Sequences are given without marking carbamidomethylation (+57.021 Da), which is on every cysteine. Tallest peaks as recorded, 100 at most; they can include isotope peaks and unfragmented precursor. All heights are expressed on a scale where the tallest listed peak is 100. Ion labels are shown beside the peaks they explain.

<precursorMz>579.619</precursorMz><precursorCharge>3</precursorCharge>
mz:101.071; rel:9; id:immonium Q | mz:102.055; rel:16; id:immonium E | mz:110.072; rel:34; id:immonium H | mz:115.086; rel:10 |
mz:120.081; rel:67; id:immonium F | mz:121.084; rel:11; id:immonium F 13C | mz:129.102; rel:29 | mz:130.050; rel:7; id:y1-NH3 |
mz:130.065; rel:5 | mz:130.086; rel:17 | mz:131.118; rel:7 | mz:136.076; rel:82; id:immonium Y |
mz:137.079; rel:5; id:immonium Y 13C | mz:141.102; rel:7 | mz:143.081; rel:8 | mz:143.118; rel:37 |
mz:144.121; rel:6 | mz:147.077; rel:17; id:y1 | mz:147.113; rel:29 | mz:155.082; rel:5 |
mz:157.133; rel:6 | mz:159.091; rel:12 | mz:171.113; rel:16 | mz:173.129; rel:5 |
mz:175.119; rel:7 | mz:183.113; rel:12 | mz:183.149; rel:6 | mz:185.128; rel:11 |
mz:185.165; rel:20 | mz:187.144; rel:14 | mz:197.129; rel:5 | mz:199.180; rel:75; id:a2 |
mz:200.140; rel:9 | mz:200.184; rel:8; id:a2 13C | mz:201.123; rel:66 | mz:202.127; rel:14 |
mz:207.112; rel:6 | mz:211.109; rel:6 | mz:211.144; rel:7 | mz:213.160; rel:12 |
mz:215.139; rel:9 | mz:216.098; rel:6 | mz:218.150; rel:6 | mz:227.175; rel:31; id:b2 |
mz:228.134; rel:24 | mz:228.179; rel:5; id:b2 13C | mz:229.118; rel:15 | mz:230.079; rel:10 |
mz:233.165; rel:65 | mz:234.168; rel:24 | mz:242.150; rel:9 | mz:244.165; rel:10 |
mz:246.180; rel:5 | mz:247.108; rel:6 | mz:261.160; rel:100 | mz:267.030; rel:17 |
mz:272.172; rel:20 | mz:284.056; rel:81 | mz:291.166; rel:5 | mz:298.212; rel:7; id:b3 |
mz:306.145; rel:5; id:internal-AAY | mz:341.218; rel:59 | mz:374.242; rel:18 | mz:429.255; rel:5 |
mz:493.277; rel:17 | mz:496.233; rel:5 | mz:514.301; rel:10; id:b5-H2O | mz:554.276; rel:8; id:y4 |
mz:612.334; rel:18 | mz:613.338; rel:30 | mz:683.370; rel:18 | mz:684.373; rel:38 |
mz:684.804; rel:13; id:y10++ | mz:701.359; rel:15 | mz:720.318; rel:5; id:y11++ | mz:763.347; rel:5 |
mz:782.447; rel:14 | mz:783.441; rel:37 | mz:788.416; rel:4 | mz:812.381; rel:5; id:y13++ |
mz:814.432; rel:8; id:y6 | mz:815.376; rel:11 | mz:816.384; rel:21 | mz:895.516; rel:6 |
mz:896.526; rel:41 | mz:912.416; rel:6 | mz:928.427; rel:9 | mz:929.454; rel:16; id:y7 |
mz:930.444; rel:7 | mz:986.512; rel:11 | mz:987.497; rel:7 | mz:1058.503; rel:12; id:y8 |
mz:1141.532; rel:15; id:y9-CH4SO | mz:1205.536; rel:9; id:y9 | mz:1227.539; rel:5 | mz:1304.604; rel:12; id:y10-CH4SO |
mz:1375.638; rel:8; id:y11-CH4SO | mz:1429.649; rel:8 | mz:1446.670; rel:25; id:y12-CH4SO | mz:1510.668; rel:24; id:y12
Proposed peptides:
1. ILAAYM(ox)EDFLRNHQ - confident, 99%
Chemical formula: C77H117N21O23S
Theoretical neutral mass: 1735.8352 Da
Cleavages seen: 10 of 13
Protein: Phosphoserine aminotransferase (psat1, Q803I7)
Protein positions: 355-368
Taxon: Danio rerio
Precursor neutral mass: 1735.835 Da
Residues the ladder does not order: F9-L10, R11-H13

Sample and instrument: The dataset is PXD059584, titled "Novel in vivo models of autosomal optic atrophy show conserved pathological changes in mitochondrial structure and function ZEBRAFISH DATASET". Sample organism: Danio rerio. Recorded for this sample: material: larval heads. Proteolytic enzyme: trypsin. The peptides were measured on Q Exactive. Note that fragments of known charge are reported as if singly charged.